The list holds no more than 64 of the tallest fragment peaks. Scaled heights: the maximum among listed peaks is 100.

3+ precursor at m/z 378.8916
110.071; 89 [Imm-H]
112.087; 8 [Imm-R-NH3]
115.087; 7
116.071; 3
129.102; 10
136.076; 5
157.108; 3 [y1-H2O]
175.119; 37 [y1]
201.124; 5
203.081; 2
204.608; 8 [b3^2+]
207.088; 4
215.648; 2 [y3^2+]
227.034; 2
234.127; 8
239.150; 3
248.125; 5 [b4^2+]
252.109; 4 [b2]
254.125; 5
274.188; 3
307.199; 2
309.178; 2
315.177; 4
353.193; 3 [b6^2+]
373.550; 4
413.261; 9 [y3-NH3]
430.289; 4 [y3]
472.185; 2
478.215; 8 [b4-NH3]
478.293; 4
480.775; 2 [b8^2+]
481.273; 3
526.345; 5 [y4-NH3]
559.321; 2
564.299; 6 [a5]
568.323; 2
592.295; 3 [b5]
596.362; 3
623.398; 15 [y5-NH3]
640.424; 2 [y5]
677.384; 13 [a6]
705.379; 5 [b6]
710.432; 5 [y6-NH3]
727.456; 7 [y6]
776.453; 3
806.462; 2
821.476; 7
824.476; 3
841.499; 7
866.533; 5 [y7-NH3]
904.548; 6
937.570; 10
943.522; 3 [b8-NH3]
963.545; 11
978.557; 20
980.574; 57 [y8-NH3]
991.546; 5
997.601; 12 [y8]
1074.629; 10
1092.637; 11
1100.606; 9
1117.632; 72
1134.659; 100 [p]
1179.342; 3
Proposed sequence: HNRSPLVRR (0.99)
PTMs: none
Chemical formula: C47H83N21O12
Theoretical neutral mass: 1133.6530 Da
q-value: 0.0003
Species: Homo sapiens
Observed mass: 1133.653 Da

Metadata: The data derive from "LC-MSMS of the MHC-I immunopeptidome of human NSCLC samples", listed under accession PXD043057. Species: Homo sapiens. Experimental condition: material: lung tumor tissue; clinical group: non-small cell lung carcinoma; extract: MHC class I immunoprecipitation (W6/32), eluted peptides. Peptides analyzed as is, no protease digest. Recorded on orbitrap.